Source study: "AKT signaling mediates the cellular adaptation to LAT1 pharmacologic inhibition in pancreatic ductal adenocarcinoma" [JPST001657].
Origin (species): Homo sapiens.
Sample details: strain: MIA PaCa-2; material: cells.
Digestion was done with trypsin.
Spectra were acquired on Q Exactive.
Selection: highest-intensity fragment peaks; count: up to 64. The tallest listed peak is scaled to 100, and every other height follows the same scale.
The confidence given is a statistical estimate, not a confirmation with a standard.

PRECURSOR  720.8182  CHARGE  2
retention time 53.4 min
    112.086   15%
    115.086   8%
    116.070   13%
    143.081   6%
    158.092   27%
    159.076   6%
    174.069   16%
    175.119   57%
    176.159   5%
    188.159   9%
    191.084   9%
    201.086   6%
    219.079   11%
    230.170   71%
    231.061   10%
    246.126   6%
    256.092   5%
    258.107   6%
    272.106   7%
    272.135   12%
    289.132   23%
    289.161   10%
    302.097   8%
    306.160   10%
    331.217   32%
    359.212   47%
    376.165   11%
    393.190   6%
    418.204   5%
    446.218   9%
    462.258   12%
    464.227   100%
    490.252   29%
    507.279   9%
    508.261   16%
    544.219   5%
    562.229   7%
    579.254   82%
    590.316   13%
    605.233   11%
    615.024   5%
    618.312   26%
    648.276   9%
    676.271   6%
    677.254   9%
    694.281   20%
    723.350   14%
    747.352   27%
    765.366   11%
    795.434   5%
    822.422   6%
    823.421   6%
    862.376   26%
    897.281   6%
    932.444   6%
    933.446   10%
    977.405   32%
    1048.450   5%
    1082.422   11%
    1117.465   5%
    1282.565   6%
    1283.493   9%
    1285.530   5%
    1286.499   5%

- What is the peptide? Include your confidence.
  (tmt)-EMQEN(deam)DASMR (confidence 99%)

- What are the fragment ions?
  175.119 y1 | 306.160 y2 | 393.190 y3 | 464.227 y4 | 579.254 y5 | 694.281 y6 | 1082.422 y9 | 359.212 b1 | 490.252 b2 | 618.312 b3 | 747.352 b4 | 862.376 b5 | 977.405 b6 | 1048.450 b7 | 158.092 y1-NH3 | 289.132 y2-NH3 | 376.165 y3-NH3 | 446.218 y4-H2O | 562.229 y5-NH3 | 676.271 y6-H2O | 677.254 y6-NH3 | 1117.465 b8-H2O | 331.217 a1 | 462.258 a2 | 590.316 a3 | 159.076 AS internal | 191.084 SM-CO internal | 219.079 SM internal | 231.061 N(deam)D internal | 258.107 QE internal | 302.097 N(deam)DA internal | 112.086 Imm-R-NH3 | 230.170 whole tag

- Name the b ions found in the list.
  b1, b2, b3, b4, b5, b6 and b7.

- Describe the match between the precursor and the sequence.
  The m/z calculates to 720.8185, so the error is -0.4 ppm.

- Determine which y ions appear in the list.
  y1, y2, y3, y4, y5, y6 and y9.